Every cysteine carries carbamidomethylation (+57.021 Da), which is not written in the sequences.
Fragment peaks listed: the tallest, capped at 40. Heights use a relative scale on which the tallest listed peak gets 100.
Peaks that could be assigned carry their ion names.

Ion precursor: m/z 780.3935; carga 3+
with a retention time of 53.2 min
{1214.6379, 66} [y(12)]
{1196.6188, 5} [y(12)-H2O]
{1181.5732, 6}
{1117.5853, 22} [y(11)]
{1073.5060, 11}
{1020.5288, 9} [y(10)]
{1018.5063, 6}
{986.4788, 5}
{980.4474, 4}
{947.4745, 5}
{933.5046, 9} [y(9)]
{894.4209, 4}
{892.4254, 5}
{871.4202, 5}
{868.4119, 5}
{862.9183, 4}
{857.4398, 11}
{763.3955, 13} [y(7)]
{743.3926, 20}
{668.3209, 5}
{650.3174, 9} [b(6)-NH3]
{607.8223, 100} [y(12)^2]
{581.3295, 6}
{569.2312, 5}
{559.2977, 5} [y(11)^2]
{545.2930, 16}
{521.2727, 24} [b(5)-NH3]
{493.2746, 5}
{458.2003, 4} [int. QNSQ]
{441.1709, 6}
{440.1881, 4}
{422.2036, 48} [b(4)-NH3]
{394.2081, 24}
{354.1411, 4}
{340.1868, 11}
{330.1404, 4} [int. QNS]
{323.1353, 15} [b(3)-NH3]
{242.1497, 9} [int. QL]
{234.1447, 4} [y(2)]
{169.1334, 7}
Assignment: QNPVVEQNSQPPSGLSSNQLSK via the M+1 peak [65%]; Q[+0.9840]NPVVEQNSQPPSGLSSNQLSK [15%]; QN[+0.9840]PVVEQNSQPPSGLSSNQLSK [5%]
Organism: Homo sapiens
Observed mass: 2338.159 Da (M+1 peak)

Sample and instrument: Source organism: Homo sapiens. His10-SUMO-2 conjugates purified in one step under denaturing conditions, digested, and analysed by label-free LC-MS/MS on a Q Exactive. Recorded for this sample: strain: U2OS; treatment: untreated; time: 0 h; extract: His10-SUMO-2 conjugate purification (denaturing). The proteins were cleaved with trypsin. For these spectra the fragmentation method was HCD.